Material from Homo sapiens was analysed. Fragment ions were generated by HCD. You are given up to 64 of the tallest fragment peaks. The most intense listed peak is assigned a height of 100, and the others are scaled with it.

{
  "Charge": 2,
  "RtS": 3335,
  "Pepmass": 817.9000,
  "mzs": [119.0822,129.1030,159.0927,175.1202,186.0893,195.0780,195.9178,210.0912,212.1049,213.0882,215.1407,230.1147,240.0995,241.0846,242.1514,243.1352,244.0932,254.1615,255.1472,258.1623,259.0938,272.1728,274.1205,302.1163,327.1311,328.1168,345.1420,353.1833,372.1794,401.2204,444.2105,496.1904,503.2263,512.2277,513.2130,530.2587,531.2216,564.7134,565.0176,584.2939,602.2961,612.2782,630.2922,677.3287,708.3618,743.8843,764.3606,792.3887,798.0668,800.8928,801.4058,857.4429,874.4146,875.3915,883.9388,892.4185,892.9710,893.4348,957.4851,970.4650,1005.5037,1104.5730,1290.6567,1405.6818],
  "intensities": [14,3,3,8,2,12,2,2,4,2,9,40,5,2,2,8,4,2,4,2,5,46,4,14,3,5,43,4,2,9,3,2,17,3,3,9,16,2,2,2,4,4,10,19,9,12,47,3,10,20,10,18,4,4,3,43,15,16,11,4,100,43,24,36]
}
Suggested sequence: TQDWVLQSFEEPR (firm, 99%)
Mods: none; Formula: C73H107N19O24; Share of listed intensity explained: 73%; Source protein: Cingulin (CGN, Q9P2M7); Location: 269-281; Neutral mass: 1633.785 Da; Order not shown by the fragments: T1-Q2
Interpreted peaks: 159.0927 is W immonium; 175.1202 is y1; 212.1049 is b2-H2O; 213.0882 is b2-NH3; 230.1147 is b2; 241.0846 is internal EE-H2O; 242.1514 is internal LQ; 244.0932 is internal QD; 254.1615 is y2-H2O; 255.1472 is y2-NH3; 259.0938 is internal EE; 272.1728 is y2; 274.1205 is internal DW-CO; 302.1163 is internal DW; 327.1311 is b3-H2O; 328.1168 is b3-NH3; 345.1420 is b3; 401.2204 is y3; 503.2263 is a4; 513.2130 is b4-H2O; 530.2587 is y4; 531.2216 is b4; 602.2961 is a5; 612.2782 is b5-H2O; 630.2922 is b5; 677.3287 is y5; 764.3606 is y6; 874.4146 is y7-H2O; 875.3915 is y7-NH3; 892.4185 is y7; 1005.5037 is y8; 1104.5730 is y9; 1290.6567 is y10; 1405.6818 is y11